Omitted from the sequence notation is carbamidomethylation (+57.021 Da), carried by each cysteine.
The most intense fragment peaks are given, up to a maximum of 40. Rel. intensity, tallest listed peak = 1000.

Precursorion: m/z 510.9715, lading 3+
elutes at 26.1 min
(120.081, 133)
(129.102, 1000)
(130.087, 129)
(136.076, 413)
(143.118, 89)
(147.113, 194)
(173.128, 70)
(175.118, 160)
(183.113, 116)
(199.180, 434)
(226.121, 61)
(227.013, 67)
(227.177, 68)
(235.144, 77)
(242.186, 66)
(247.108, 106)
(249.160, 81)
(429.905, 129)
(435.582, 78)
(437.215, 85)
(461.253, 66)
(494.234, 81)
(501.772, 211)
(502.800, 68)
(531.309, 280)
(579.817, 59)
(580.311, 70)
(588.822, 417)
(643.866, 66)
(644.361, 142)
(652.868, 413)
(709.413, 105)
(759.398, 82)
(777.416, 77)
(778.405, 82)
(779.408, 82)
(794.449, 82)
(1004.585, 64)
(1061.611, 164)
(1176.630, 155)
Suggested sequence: LLKDGPLYRLNTK
Estimated confidence: almost certain, 99%
Mods: none | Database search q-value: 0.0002 | Species: Homo sapiens | Order not shown by the fragments: P6-L7, Y8-T12
Ion assignments: 129.102 = y1-H2O, 130.087 = y1-NH3, 136.076 = Y immonium, 147.113 = y1, 199.180 = a2, 227.177 = b2, 242.186 = int LK, 435.582 = y11^3, 502.800 = y8^2, 531.309 = y9^2, 579.817 = y10-H2O^2, 580.311 = y10-NH3^2, 588.822 = y10^2, 643.866 = y11-H2O^2, 644.361 = y11-NH3^2, 652.868 = y11^2, 709.413 = y12^2, 777.416 = y6-NH3, 794.449 = y6, 1004.585 = y8, 1061.611 = y9, 1176.630 = y10

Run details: The sample is from Homo sapiens. Peptides were produced with trypsin as the protease. MS instrument: Orbitrap Exploris 480 | fragmentation: HCD.